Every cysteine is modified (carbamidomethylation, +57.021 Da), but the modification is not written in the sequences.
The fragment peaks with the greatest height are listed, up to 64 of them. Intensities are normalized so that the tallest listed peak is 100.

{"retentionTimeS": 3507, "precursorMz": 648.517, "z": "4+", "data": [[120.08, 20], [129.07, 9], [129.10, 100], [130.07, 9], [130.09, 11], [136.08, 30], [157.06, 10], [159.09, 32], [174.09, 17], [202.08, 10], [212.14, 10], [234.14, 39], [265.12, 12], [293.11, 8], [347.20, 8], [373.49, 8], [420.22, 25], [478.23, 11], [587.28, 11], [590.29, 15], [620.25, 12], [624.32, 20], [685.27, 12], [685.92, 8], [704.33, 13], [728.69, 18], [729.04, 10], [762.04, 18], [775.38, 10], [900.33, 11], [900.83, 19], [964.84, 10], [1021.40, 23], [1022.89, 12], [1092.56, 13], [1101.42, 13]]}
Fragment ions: immonium F at 120.08, y1-H2O at 129.10, y1-NH3 at 130.09, immonium Y at 136.08, immonium W at 159.09, a2 at 174.09, b2 at 202.08, y2 at 234.14, y3 at 420.22, y5 at 624.32, y11^2 at 685.27, y15^2 at 900.33, y15^2+i at 900.83, y16^2 at 964.84, y17^2 at 1021.40, y9 at 1101.42
Peptide candidates: {"NSGYKIEGDEEMHCSDDGFWSK": "90%"}
Calculated mass: 2590.0377 Da
Intensity explained: 63%
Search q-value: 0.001
Neutral mass: 2590.039 Da
Residues whose order the peaks leave open: N1-S2, G3-K5, G8-E11, M12-H13, C14-D17, G18-F19, S21-K22

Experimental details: The sample was taken from Homo sapiens. Recorded for this sample: material: L-PRF conditioned medium; extract: conditioned medium, 3 kDa ultrafiltration. Enzymatic digestion was performed using trypsin. Measured on LTQ Orbitrap Elite (HCD).